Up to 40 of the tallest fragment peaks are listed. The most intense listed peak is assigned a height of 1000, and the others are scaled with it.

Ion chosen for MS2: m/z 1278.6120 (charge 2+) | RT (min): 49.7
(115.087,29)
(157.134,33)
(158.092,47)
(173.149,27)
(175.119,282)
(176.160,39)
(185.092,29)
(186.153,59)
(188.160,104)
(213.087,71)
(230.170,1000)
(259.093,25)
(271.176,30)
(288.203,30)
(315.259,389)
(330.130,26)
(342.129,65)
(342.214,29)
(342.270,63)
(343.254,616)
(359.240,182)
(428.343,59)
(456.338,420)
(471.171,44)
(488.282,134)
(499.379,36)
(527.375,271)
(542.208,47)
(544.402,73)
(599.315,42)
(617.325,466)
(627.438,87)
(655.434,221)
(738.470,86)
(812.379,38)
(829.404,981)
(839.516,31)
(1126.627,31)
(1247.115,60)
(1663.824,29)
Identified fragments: 158.09 is y1-NH3, 175.12 is y1, 185.09 is internal-DP-CO, 213.09 is internal-DP, 230.17 is tag ion, 259.09 is internal-EE, 271.18 is y2-NH3, 288.20 is y2, 315.26 is a1, 330.13 is internal-EEA, 342.13 is internal-PDE, 342.21 is y3-NH3, 343.25 is b1, 359.24 is y3, 428.34 is a2, 456.34 is b2, 471.17 is internal-PDEE, 488.28 is y4, 499.38 is a3, 527.38 is b3, 542.21 is internal-PDEEA, 599.32 is y5-H2O, 617.33 is y5, 627.44 is a4, 655.43 is b4, 812.38 is y7-NH3, 829.40 is y7, 1663.82 is b13-CH4SO
Sequence: [TMT6plex]-ILAQMTGTEYM[Oxidation]QDPDEEALR
Estimated probability: 50%
Other possibilities: [TMT6plex]-ILAQM[Oxidation]TGTEYMQDPDEEALR 45%
Protein match: LIM domain-binding protein 3 (Ldb3, Q9JKS4); Species: Mus musculus

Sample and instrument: The sample analysed here came from Mus musculus. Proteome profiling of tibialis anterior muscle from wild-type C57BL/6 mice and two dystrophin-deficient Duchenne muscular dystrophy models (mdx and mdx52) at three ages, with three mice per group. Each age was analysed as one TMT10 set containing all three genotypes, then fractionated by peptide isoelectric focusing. Experimental condition: strain: C57BL/6 background; material: tibialis anterior muscle; health: mixed: healthy and Duchenne muscular dystrophy models; time: 16 weeks of age; multiplexed genotypes: wild type, mdx, mdx52 (3 mice each); fraction: IEF fraction 07. Digestion enzyme: trypsin. Acquisition details: instrument Q Exactive, fragmentation HCD.